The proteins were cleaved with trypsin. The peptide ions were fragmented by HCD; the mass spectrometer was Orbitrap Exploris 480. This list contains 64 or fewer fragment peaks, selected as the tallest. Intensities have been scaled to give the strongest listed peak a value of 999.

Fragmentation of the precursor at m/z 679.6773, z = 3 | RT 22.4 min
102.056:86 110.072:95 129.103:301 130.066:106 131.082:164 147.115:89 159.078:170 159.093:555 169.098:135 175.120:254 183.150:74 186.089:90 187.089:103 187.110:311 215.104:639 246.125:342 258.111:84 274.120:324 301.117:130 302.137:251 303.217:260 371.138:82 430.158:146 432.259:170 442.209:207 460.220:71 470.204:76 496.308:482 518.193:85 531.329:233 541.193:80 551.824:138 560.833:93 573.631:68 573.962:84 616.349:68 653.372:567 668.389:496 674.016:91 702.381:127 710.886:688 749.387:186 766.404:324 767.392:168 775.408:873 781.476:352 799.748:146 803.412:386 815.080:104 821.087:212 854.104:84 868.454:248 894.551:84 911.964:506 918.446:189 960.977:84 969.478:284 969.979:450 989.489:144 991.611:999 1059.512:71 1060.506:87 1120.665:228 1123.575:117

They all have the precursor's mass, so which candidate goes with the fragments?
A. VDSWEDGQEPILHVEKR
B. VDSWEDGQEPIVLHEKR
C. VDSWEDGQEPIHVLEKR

A, that is, VDSWEDGQEPILHVEKR. Matches among the b and y ions: 19 for A, 17 for B and 17 for C.

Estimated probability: 0.99
Assigned peaks:
m/z 102.06: E immonium
m/z 110.07: H immonium
m/z 159.09: W immonium
m/z 175.12: y1
m/z 186.09: int GQ
m/z 187.11: a2
m/z 215.10: b2
m/z 246.13: int SW-CO
m/z 258.11: int QE
m/z 274.12: int SW
m/z 301.12: int DGQ
m/z 302.14: b3
m/z 303.22: y2
m/z 430.16: int EDGQ
m/z 432.26: y3
m/z 470.20: b4-H2O
m/z 496.31: y8++
m/z 518.19: int DSWE
m/z 531.33: y4
m/z 551.82: y9-H2O++
m/z 560.83: y9++
m/z 616.35: y10-NH3++
m/z 653.37: y11++
m/z 668.39: y5
m/z 710.89: y12++
m/z 766.40: y13-H2O++
m/z 775.41: y13++
m/z 781.48: y6
m/z 868.45: y14++
m/z 894.55: y7
m/z 911.96: y15++
m/z 969.48: y16++
m/z 969.98: y16++ iso1
m/z 991.61: y8
m/z 1120.67: y9